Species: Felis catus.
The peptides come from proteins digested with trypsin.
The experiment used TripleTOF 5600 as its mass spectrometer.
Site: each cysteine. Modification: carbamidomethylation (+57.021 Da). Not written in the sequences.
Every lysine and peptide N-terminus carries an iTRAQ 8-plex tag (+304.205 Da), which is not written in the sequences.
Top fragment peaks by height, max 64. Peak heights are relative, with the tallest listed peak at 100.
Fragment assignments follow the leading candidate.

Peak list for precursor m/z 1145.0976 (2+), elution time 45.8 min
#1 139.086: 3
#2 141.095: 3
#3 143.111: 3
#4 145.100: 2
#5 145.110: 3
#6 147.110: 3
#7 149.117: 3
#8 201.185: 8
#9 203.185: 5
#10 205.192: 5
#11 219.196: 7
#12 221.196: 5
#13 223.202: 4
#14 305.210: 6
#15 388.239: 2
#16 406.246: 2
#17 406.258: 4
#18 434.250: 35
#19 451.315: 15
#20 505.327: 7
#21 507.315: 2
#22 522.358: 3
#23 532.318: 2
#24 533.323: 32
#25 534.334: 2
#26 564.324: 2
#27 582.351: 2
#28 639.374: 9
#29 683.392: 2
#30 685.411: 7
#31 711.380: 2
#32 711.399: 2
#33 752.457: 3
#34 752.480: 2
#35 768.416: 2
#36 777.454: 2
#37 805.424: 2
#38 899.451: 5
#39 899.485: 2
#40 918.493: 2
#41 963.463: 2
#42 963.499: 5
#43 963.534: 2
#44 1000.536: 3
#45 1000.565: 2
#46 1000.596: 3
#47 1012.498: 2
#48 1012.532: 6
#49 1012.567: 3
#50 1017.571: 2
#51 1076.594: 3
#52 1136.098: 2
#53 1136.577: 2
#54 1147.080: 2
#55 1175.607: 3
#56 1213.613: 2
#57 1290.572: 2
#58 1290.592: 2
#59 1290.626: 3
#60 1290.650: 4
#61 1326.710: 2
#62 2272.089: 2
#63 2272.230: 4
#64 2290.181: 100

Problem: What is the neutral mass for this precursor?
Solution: The neutral mass is 2288.181 Da, from (m/z − 1.00728) × 2.

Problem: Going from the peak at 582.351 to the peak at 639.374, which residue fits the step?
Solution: Observed 57.023, residue mass 57.021, matched to glycine (G).

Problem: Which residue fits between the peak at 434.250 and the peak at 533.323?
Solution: The interval measures 99.073 and matches valine (V), residue mass 99.068.

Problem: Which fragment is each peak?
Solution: 451.315 -> y1+ | 582.351 -> y2+ | 639.374 -> y3+ | 752.457 -> y4+ | 1012.532 -> y6+ | 1213.613 -> y8+ | 1326.710 -> y9+ | 434.250 -> b1+ | 533.323 -> b2+ | 777.454 -> b4+ | 963.499 -> b6+ | 1076.594 -> b7+ | 406.258 -> a1+ | 505.327 -> a2+ | 1136.098 -> precursor-H2O++ | 1136.577 -> precursor-NH3++ | 305.210 -> cleaved tag

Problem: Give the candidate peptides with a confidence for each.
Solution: EVPFADLSNMEIGMK (99%)

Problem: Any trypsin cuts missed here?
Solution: Count: 0.